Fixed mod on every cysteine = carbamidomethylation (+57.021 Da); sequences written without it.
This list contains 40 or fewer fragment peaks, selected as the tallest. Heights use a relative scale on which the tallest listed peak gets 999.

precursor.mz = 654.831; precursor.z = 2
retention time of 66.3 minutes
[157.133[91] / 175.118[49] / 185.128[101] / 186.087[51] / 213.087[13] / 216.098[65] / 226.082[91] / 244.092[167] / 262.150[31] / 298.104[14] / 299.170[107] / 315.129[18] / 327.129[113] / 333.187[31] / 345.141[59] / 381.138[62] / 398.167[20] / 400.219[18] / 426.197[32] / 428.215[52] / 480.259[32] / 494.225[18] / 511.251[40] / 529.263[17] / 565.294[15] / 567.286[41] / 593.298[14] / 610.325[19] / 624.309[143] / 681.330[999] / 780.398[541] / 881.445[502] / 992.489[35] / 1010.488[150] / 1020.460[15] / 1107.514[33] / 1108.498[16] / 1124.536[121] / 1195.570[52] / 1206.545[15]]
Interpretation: LANETVGGSFASR
Estimated probability: 99%
Other possibilities: nothing close
Mods: none
Calculated monoisotopic mass: 1307.6470 Da
Cleavages seen: 12 of 12
From protein: Peptidase M16 (B9G79_13245, A0A1Z3NAK2)
Location: 307-319
Protein's organism: Bdellovibrio bacteriovorus
Order taken from the database: none
Annotated peaks:
a2 157.13
y1 175.12
b2 185.13
internal-AN 186.09
internal-NE-CO 216.10
internal-NE-H2O 226.08
internal-NE 244.09
y2 262.15
b3 299.17
internal-ANE 315.13
internal-NET-H2O 327.13
y3 333.19
internal-NET 345.14
a4 400.22
b4 428.22
y4 480.26
b5-H2O 511.25
b5 529.26
y5 567.29
y6 624.31
y7 681.33
y8 780.40
y9 881.45
y10 1010.49
y11-NH3 1107.51
y11 1124.54
y12 1195.57

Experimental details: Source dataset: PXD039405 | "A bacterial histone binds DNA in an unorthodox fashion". Recorded for this sample: organism: Bdellovibrio bacteriovorus; material: cells; extract: whole cell extract; method: Q Exactive, HCD, 120 min gradient. Cleavage enzyme: trypsin. Fragmentation = HCD.